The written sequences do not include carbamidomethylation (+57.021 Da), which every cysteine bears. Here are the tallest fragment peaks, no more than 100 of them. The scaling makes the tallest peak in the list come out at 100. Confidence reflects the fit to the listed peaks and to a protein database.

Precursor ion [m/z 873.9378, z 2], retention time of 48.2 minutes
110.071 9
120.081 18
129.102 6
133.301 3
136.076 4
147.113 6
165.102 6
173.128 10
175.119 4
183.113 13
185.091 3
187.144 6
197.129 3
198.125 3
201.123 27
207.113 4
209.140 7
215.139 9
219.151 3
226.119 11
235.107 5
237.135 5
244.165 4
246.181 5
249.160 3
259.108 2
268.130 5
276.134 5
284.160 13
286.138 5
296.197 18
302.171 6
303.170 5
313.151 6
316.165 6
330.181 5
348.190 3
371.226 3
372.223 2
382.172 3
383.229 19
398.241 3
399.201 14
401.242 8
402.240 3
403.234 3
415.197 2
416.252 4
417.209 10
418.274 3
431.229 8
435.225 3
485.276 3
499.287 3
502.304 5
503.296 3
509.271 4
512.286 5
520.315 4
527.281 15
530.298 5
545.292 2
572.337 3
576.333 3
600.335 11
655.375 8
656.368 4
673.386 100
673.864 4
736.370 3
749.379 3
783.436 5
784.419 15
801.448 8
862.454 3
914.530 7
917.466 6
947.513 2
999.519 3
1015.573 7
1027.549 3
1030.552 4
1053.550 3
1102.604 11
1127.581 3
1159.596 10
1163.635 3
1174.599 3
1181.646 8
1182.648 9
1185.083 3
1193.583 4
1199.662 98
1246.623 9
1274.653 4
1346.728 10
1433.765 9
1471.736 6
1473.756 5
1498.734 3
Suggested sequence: FQPQSPDFLDITNPK
Estimated probability: 0.90
PTMs: none
Molecular formula: C80H119N19O25
Calculated mass: 1745.8625 Da
Error: -0.8 ppm
Explained intensity: 9%
Ions assigned:
* 120.081 = immonium F
* 129.102 = y1-H2O
* 147.113 = y1
* 244.165 = y2
* 259.108 = b2-NH3
* 276.134 = b2
* 572.337 = y5
* 736.370 = y13++
* 947.513 = y8
* 1159.596 = y10
* 1246.623 = y11
* 1471.736 = y13
Likely co-fragmented peptide: VTLSFPSTLQPGTGTLK, 2+, precursor 873.99. Ions: b2 201.123, y6 576.333, y7 673.386, y8 801.448, y9 914.530, y10 1015.573, y11 1102.604, y12 1199.662, y13 1346.728, y14 1433.765

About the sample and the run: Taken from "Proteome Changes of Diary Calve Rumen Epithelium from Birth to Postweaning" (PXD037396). Derived from Bos taurus. Conditions of this sample: strain: Holstein; material: rumen epithelium. Enzyme used for proteolysis: trypsin. Peptides were fragmented with HCD and the spectra were recorded on Q Exactive HF.